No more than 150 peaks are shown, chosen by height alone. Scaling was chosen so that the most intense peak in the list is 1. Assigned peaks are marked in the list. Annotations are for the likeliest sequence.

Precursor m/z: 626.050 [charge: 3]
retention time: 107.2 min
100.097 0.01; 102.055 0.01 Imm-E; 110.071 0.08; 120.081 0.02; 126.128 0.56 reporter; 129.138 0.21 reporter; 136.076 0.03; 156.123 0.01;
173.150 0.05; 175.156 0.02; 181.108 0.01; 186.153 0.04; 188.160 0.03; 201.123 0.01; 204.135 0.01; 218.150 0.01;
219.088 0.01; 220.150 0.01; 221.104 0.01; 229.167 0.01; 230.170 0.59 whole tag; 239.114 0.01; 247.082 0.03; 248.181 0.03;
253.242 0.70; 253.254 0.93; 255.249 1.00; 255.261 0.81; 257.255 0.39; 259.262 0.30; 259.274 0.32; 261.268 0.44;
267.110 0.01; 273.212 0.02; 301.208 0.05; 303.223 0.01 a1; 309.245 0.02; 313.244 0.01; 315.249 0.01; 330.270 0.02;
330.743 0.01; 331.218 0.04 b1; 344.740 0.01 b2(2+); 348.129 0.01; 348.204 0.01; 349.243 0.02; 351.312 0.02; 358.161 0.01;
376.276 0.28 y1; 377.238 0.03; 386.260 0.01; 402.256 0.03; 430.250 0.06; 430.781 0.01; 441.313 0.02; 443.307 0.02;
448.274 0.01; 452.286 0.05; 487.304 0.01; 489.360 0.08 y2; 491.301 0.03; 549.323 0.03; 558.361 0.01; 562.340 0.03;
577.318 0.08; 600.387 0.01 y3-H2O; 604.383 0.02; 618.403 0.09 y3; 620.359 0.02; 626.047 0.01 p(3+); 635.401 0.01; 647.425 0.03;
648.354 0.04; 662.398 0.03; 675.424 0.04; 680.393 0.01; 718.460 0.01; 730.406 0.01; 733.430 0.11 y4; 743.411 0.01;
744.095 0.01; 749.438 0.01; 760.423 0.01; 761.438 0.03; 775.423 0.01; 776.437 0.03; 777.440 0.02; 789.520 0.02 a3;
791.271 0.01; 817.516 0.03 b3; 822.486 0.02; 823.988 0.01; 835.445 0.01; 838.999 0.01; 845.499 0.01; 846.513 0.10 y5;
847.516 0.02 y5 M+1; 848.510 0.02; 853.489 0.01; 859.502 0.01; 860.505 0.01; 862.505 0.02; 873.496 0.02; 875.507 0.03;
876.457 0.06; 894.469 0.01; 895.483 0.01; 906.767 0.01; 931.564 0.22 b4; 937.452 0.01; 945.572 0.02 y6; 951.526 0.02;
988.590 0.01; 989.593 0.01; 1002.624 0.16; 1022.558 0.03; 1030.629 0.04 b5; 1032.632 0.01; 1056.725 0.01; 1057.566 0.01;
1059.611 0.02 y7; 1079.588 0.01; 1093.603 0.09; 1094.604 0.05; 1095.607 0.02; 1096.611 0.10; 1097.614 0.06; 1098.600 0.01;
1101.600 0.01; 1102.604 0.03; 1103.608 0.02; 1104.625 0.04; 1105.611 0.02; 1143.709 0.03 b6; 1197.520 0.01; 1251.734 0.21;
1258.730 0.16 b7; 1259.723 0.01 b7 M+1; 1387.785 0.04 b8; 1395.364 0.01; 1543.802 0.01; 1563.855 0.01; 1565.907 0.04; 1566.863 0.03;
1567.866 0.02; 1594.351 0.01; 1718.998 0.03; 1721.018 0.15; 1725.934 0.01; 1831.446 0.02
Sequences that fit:
1. (tmt)-TK(tmt)ENVLDEIK(tmt) (fairly high)
PTMs: a TMT 6/10/11-plex tag on the N-terminus, a TMT 6/10/11-plex tag on K2 and a TMT 6/10/11-plex tag on K10
Matched intensity: 26%
Bonds covered: 9 of 9

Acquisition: The origin of the sample is Mytilus galloprovincialis. Experimental condition: material: oocytes; multiplexed conditions: seawater control, DMSO 1.5 M, ethylene glycol 1.5 M, each cryoprotectant with flash freezing or monitored slow freezing; fraction: 4. The digesting enzyme was trypsin. Note that the instrument was LTQ Orbitrap Elite.